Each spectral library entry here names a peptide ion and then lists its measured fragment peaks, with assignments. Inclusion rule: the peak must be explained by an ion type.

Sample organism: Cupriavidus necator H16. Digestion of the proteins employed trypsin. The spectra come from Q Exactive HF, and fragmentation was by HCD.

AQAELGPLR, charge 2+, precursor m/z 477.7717
70.07 16 imm. P
84.05 8 imm. E-H2O
86.10 100 imm. L/I
101.07 7 imm. Q
102.06 6 imm. E
155.08 6 int GP
172.11 7 a2
175.12 17 y1
183.08 33 b2-NH3
200.10 70 b2
201.09 5 int AE
215.14 4 int EL-CO
243.13 4 int EL
271.14 13 b3
368.23 4 y3-NH3
372.19 4 a4
385.26 7 y3
400.18 4 b4
433.25 11 y8-H2O++
442.28 38 y4
555.36 30 y5
684.40 22 y6
755.44 59 y7
866.47 4 y8-NH3
Probability correct: 0.99

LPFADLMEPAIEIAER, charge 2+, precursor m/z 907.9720
157.13 9 int AI-CO
169.10 18 int PA
175.12 22 y1
183.15 27 a2
185.13 7 int AI
211.14 31 b2
217.13 12 int PF-CO
245.13 16 int PF
282.18 8 int PAI
316.17 22 int PFA
358.21 12 b3
429.25 9 b4
431.19 31 int PFAD
488.28 8 y4
516.28 8 a5
544.28 35 b5
617.33 8 y5
629.37 14 a6
657.36 12 b6
675.32 9 int PFADLM
788.40 7 b7
851.43 16 y15++
898.50 100 y8
917.44 10 b8
1027.54 45 y9
1158.58 65 y10
1271.67 27 y11
1386.69 30 y12
1457.73 28 y13
1604.80 23 y14
Probability correct: 0.99

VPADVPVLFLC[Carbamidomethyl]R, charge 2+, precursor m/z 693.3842
120.08 3 imm. F
141.10 4 int PA-CO
169.10 7 int PA
169.13 14 a2
175.12 5 y1
197.13 13 b2
268.17 4 b3
284.12 32 int PAD
286.14 5 int ADV
310.21 1 int PVL
318.12 1 y2-NH3
335.15 1 y2
355.20 21 a4
365.18 1 b4-H2O
383.19 46 b4
448.23 2 y3
452.76 3 y7++
454.27 17 a5
480.25 1 int PADVP
482.26 11 b5
595.30 5 y4
643.85 8 y11++
708.39 6 y5
807.46 4 y6
887.48 2 y7-NH3
904.51 100 y7
1003.58 10 y8
1118.60 11 y9
1189.64 15 y10
1286.70 3 y11
Probability correct: 0.99

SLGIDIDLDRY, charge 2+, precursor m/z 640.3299
136.08 2 imm. Y
143.12 24 int LG-CO
171.11 7 int LG
173.13 100 a2
183.11 1 b2-H2O
201.12 40 b2
229.12 6 int ID
240.13 1 b3-H2O
258.14 44 b3
286.14 8 int GID
321.15 1 y2-NH3
338.18 13 y2
343.23 11 a4
344.15 2 int DID
371.23 4 b4
399.22 2 int LGID
453.21 5 y3
468.24 2 b5-H2O
486.26 4 b5
566.29 17 y4
681.32 27 y5
777.38 2 y6-NH3
794.40 27 y6
909.43 65 y7
1022.52 8 y8
1061.52 1 y9-H2O
1079.54 57 y9
Probability correct: 0.99

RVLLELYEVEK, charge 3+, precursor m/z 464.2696
102.06 37 imm. E
120.08 12 b2-NH3++
129.10 14 y1-H2O
130.09 9 y1-NH3
136.08 87 imm. Y
147.11 22 y1
201.12 7 int EV-CO
215.14 6 int LE-CO
228.18 2 a2
229.12 6 int EV
243.13 5 int LE
249.16 8 int LY-CO
256.18 9 b2
258.15 16 y2-H2O
265.12 6 int YE-CO
276.16 20 y2
277.16 6 int LY
293.11 22 int YE
334.17 7 y5++
341.27 10 a3
369.26 60 b3
375.22 25 y3
392.18 7 int YEV
406.20 7 int ELY
454.35 18 a4
482.35 61 b4
486.26 13 y4-H2O
504.27 28 y4
521.23 4 int YEVE
583.39 16 a5
594.36 3 b5-NH3
611.39 100 b5
667.33 59 y5
696.48 7 a6
706.46 2 b6-H2O
724.47 23 b6
780.41 24 y6
887.54 2 b7
891.45 7 y7-H2O
909.46 8 y7
Probability correct: 0.99

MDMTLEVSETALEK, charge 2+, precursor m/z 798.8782
129.10 15 y1-H2O
130.09 9 y1-NH3
147.11 19 y1
157.13 6 int AL-CO
185.13 7 int AL
187.14 8 int TL-CO
197.13 14 int TL-H2O
205.10 8 int MT-CO
215.09 11 int MT-H2O
215.14 15 int TL
219.08 17 a2
229.12 7 int EV
233.10 16 int MT
243.13 14 int LE
247.07 87 b2
258.14 6 y2-H2O
276.16 12 y2
326.17 10 int TLE-H2O
330.11 20 int DMT-H2O
344.18 8 int TLE
348.12 17 int DMT
378.12 25 b3
389.24 16 y3
460.28 12 y4
461.15 28 b4-H2O
461.21 12 int DMTL
479.16 24 b4
561.32 21 y5
574.24 11 b5-H2O
690.37 15 y6
703.28 6 b6-H2O
777.40 81 y7
876.47 65 y8
987.50 16 y9-H2O
1005.51 100 y9
1118.59 62 y10
1219.64 43 y11
1350.68 12 y12
1465.71 7 y13
Probability correct: 0.99